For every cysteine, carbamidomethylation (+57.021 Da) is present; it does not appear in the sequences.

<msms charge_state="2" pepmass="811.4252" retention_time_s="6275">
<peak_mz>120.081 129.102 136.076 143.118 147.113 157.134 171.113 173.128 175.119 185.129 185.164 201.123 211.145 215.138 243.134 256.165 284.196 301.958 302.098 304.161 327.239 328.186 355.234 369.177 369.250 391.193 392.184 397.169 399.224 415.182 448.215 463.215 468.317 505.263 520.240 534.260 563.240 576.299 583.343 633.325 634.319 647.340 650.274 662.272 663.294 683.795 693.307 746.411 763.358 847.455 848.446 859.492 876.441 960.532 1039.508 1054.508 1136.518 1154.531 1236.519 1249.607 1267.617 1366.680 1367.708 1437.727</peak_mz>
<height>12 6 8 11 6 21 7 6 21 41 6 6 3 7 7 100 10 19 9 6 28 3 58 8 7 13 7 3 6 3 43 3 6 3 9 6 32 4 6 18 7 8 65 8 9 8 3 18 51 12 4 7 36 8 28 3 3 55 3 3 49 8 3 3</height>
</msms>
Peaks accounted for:
ion	m/z
imm. Y	136.076
internal AV-CO	143.118
a2	157.134
internal AV	171.113
internal IS-CO	173.128
y1	175.119
b2	185.129
internal IS	201.123
b3	256.165
internal LAV	284.196
y2	304.161
a4	327.239
internal VID	328.186
b4	355.234
y3	391.193
internal IDY	392.184
internal AVID	399.224
y4	448.215
b5	468.317
internal IDYL	505.263
y5	563.240
b6	583.343
y6	650.274
b7	746.411
y7	763.358
b8	859.492
y8	876.441
y9	1039.508
y10-H2O	1136.518
y10	1154.531
y11-H2O	1249.607
y11	1267.617
y12	1366.680
y13	1437.727
Proposed sequence: ALAVIDYLISN(deam)GSER
Est. probability: 0.99
Not ruled out: none
Modified residues: deamidation on N11; Molecular formula: C71H116N18O25; Precursor mass error: -0.0 ppm; Explained intensity: 78%; Cleavages seen: 13 of 14; Order taken from the database: A1-L2

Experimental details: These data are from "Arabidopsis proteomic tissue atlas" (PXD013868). The sample derives from Arabidopsis thaliana. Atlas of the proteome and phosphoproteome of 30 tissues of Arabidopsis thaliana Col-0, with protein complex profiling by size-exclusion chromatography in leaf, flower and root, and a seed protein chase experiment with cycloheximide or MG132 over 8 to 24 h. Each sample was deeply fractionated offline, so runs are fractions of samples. Experimental condition: strain: Columbia-0; genotype: wild type. The digesting enzyme was trypsin. Tandem mass spectra were obtained on Q Exactive HF by means of HCD fragmentation.